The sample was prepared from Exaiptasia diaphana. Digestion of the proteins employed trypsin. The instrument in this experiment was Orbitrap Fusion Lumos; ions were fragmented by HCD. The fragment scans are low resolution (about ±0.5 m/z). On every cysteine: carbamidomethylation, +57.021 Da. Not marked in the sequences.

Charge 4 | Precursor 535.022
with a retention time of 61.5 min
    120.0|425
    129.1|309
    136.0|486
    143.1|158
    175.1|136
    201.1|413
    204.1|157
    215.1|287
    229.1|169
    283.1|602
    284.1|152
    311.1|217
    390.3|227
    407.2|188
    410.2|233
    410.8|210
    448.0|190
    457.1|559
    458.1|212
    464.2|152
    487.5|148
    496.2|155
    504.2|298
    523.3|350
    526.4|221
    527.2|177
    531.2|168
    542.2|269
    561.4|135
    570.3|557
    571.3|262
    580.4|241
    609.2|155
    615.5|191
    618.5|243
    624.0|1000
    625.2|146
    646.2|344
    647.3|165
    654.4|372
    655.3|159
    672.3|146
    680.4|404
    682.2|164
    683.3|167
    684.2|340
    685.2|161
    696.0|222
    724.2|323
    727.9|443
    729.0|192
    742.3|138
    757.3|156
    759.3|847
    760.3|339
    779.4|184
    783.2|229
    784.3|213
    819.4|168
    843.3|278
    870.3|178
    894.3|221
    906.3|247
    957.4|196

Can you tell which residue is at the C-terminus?
The residue is arginine (R).

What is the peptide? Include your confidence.
#1 RGDQILM[+15.9949]ANDIDFKDITR (prob. 0.99)

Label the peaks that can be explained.
457.1 (b4), 570.3 (b5), 727.9 (y12++), 120.0 (imm(F)), 654.4 (y11++), 523.3 (y13+++), 129.1 (a1), 504.2 (y4), 571.3 (b5 M+1), 390.3 (y6++), 894.3 (y7), 311.1 (b3-H2O), 458.1 (b4 M+1), 779.4 (y6), 229.1 (b4++), 683.3 (b6), 175.1 (y1)